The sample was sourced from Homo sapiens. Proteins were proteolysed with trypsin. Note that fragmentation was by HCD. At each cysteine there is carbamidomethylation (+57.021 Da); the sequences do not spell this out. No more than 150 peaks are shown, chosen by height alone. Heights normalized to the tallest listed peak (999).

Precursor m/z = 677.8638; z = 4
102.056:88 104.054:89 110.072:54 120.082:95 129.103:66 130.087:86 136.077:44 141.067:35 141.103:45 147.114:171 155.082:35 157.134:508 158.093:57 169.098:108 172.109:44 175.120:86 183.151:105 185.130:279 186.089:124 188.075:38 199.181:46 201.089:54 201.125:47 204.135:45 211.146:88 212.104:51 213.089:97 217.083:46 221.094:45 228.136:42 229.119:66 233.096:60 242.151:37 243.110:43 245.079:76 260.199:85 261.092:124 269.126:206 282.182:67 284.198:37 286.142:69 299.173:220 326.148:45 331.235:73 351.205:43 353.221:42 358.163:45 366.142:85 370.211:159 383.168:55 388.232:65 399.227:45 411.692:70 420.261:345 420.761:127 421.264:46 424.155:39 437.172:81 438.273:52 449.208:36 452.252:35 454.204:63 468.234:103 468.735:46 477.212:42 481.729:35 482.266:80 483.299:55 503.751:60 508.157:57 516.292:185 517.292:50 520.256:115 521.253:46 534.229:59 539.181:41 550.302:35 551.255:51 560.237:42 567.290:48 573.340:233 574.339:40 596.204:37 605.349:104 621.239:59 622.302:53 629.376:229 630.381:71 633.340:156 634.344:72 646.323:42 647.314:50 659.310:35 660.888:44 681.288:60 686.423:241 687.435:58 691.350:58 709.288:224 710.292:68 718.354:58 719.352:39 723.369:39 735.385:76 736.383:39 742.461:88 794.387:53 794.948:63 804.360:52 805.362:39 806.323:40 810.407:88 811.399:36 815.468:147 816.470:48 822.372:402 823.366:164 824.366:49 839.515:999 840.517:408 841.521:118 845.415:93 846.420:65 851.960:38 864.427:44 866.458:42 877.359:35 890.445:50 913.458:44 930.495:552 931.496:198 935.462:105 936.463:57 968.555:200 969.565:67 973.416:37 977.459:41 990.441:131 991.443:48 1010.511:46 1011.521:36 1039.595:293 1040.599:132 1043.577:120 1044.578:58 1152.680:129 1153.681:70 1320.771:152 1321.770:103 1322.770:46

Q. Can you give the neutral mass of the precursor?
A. With 1.00728 as the proton mass, (m/z − 1.00728) × 4 = 2707.426 Da.

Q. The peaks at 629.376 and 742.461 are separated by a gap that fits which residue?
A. Gap 113.085: leucine or isoleucine (L/I), residue mass 113.084.

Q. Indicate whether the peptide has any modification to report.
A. Nope.

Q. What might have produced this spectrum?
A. {"MEYDGILIAGGPGNPALAEPLIQNVR": 0.99}

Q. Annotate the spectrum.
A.
102.056,immonium E
104.054,immonium M
136.077,immonium Y
158.093,y(1)-NH3
175.120,y(1)
186.089,int. AGG
212.104,int. GGP
233.096,a(2)
242.151,int. IAG
261.092,b(2)
269.126,int. PGN
282.182,int. PAL
284.198,int. GIL
286.142,int. DGI
299.173,int. IAGG
326.148,int. GPGN
353.221,int. PALA
388.232,y(3)
399.227,int. DGIL
420.261,y(7)++
420.761,y(7)++ isotope
421.264,y(7)++ 2nd isotope
424.155,b(3)
449.208,int. YDGI
482.266,int. PALAE
516.292,y(4)
517.292,y(4) isotope
539.181,b(4)
550.302,int. PGNPAL
596.204,b(5)
629.376,y(5)
630.381,y(5) isotope
660.888,y(12)++
709.288,b(6)
710.292,b(6) isotope
742.461,y(6)
794.948,y(15)++
804.360,b(7)-H2O
805.362,b(7)-H2O isotope
822.372,b(7)
839.515,y(7)
840.517,y(7) isotope
841.521,y(7) 2nd isotope
935.462,b(8)
936.463,b(8) isotope
968.555,y(8)
969.565,y(8) isotope
1039.595,y(9)
1040.599,y(9) isotope
1152.680,y(10)
1153.681,y(10) isotope
1320.771,y(12)
1321.770,y(12) isotope
1322.770,y(12) 2nd isotope

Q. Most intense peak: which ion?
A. Peak at m/z 839.515, assigned y(7): the last 7 residues (PLIQNVR), charge 1+.